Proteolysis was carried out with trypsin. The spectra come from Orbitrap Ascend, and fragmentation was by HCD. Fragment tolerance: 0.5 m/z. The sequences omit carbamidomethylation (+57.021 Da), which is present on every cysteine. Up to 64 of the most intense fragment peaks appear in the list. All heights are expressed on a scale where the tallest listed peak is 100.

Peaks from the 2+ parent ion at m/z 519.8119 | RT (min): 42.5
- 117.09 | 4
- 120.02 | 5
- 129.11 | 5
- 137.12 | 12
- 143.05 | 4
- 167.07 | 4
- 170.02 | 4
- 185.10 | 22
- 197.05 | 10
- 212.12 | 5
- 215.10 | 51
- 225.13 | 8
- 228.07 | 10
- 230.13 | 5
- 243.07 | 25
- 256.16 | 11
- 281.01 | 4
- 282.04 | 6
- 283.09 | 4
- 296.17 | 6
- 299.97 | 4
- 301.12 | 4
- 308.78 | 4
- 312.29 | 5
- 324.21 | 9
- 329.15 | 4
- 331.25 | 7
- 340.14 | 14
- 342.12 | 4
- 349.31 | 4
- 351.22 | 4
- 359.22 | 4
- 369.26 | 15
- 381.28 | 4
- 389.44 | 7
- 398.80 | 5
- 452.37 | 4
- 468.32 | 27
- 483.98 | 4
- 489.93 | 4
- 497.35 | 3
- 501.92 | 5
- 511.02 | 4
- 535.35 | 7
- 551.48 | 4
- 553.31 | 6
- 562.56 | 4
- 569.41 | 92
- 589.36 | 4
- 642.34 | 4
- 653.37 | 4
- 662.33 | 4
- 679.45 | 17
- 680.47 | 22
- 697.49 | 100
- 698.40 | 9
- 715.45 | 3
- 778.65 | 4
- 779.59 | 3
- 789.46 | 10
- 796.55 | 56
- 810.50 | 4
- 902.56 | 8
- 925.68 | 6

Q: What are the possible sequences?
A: ELVQTVLAR[+10.0083] (near certain)

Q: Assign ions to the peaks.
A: 697.49 -> y6; 569.41 -> y5; 796.55 -> y7; 215.10 -> a2; 468.32 -> y4; 243.07 -> b2; 680.47 -> y6-NH3; 185.10 -> y1; 679.45 -> y6-H2O; 369.26 -> y3; 256.16 -> y2; 324.21 -> b3-H2O; 698.40 -> y6 isotope; 225.13 -> b2-H2O; 553.31 -> b5-H2O; 398.80 -> y7++; 351.22 -> y3-H2O; 342.12 -> b3; 642.34 -> a6; 653.37 -> b6-NH3